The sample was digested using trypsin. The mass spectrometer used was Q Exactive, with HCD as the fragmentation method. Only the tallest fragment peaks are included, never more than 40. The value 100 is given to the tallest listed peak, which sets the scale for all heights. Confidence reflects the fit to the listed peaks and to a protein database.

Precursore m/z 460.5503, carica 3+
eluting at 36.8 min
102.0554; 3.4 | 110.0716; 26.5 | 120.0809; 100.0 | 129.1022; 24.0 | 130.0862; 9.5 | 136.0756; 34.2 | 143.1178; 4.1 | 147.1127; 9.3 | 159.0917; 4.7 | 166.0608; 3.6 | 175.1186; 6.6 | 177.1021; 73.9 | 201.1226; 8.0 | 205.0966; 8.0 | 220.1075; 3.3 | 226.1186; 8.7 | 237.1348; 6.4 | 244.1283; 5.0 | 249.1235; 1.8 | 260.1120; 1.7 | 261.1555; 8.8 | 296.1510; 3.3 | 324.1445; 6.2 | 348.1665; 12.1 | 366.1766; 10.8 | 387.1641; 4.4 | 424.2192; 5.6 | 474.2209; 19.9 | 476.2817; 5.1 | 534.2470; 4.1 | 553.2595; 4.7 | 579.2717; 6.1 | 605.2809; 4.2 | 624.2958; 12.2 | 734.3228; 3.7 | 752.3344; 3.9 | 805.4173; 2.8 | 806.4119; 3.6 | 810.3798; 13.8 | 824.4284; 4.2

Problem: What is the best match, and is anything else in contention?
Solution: GFEVHWAEYNK
Confidence: 0.99

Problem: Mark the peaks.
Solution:
102.0554 → Imm-E
110.0716 → Imm-H
120.0809 → Imm-F
129.1022 → y1-H2O
130.0862 → y1-NH3
136.0756 → Imm-Y
147.1127 → y1
159.0917 → Imm-W
177.1021 → a2
205.0966 → b2
237.1348 → VH internal
244.1283 → y2-NH3
261.1555 → y2
296.1510 → HW-CO internal
324.1445 → HW internal
348.1665 → EVH-H2O internal
366.1766 → EVH internal
387.1641 → WAE internal
424.2192 → y3
474.2209 → y7²⁺
553.2595 → y4
579.2717 → y9-H2O²⁺
624.2958 → y5
810.3798 → y6

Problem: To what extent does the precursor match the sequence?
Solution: The theoretical m/z is 460.5508, which gives an error of -1.1 ppm.

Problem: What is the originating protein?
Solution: ATP-dependent 6-phosphofructokinase subunit alpha (PFK1, P16861), residues 954 to 964.

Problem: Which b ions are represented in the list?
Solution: b2.